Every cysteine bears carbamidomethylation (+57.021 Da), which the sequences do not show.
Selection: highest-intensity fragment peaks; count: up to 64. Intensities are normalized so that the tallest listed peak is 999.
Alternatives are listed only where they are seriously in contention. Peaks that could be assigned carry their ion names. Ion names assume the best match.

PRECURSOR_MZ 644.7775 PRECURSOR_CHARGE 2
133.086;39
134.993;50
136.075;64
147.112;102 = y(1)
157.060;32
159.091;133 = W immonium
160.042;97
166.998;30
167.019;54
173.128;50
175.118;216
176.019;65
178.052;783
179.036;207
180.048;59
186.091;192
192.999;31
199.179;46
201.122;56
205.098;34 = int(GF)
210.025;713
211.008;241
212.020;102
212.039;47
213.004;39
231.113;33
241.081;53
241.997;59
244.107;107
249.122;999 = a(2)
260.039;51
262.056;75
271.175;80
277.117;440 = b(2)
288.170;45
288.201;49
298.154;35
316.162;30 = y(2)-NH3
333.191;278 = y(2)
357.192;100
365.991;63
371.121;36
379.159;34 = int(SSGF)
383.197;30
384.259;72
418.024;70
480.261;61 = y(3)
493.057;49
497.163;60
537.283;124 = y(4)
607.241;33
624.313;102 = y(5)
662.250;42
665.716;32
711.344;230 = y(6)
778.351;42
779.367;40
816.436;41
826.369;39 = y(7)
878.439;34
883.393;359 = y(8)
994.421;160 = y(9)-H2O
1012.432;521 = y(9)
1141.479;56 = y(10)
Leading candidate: FEEGDSSGFWK [99%]
PTMs: none
Chemical formula: C59H77N13O20
Calculated mass: 1287.5408 Da
Error: -0.3 ppm
Share of listed intensity explained: 45%
Backbone bonds with an ion: 10 of 10
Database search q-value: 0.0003
Organism: Mus musculus
Residues the ladder does not order: none

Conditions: Taxonomy: Mus musculus. Experimental condition: strain: C57BL/6J; material: testis; time: 8 weeks of age; extract: calmodulin immunoprecipitation eluate. Proteolytic enzyme: trypsin. MS/MS acquired on Q Exactive HF. Where isotope peaks gave a fragment's charge, it was converted to its singly charged m/z.